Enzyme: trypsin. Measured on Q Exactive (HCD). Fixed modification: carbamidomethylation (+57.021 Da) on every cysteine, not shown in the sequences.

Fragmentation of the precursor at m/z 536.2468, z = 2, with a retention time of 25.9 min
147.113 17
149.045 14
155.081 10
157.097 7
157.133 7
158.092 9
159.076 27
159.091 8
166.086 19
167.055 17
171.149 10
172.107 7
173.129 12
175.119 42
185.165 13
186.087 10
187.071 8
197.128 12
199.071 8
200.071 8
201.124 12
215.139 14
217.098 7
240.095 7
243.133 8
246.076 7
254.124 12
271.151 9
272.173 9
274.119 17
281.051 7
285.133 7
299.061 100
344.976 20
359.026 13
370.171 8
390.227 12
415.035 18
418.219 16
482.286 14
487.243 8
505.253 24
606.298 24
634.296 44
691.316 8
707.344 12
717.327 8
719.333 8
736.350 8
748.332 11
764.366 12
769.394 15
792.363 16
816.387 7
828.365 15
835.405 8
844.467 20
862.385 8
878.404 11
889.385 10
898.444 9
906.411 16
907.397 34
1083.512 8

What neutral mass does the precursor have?
Result 1070.479 Da; calc: (m/z − 1.00728) × 2.

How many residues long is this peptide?
Length: 9 residues.

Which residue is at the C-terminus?
Phenylalanine (F).

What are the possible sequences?
1. RNFSETGNF (prob. 99%)

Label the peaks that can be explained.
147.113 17 ?
149.045 14 ?
155.081 10 ?
157.097 7 ?
157.133 7 ?
158.092 9 ?
159.076 27 ?
159.091 8 ?
166.086 19 y1
167.055 17 ?
171.149 10 ?
172.107 7 ?
173.129 12 ?
175.119 42 ?
185.165 13 ?
186.087 10 ?
187.071 8 ?
197.128 12 ?
199.071 8 ?
200.071 8 ?
201.124 12 ?
215.139 14 ?
217.098 7 ?
240.095 7 ?
243.133 8 ?
246.076 7 ?
254.124 12 b2-NH3
271.151 9 b2
272.173 9 ?
274.119 17 ?
281.051 7 ?
285.133 7 ?
299.061 100 ?
344.976 20 ?
359.026 13 ?
370.171 8 ?
390.227 12 a3
415.035 18 ?
418.219 16 b3
482.286 14 ?
487.243 8 b4-H2O
505.253 24 b4
606.298 24 a5
634.296 44 b5
691.316 8 ?
707.344 12 ?
717.327 8 b6-H2O
719.333 8 ?
736.350 8 ?
748.332 11 ?
764.366 12 a7
769.394 15 ?
792.363 16 b7
816.387 7 ?
828.365 15 ?
835.405 8 ?
844.467 20 ?
862.385 8 ?
878.404 11 ?
889.385 10 b8-NH3
898.444 9 ?
906.411 16 b8
907.397 34 ?
1083.512 8 ?

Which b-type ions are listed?
b2, b3, b4, b5, b7 and b8.

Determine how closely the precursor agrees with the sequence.
Calc. m/z 536.2463, error +0.9 ppm.

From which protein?
60S ribosomal protein L11 (MMYC01_202951, A0A175WAM1), residues 95 to 103.

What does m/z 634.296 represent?
m/z 634.296 is b5: the first 5 residues (RNFSE), charge 1+.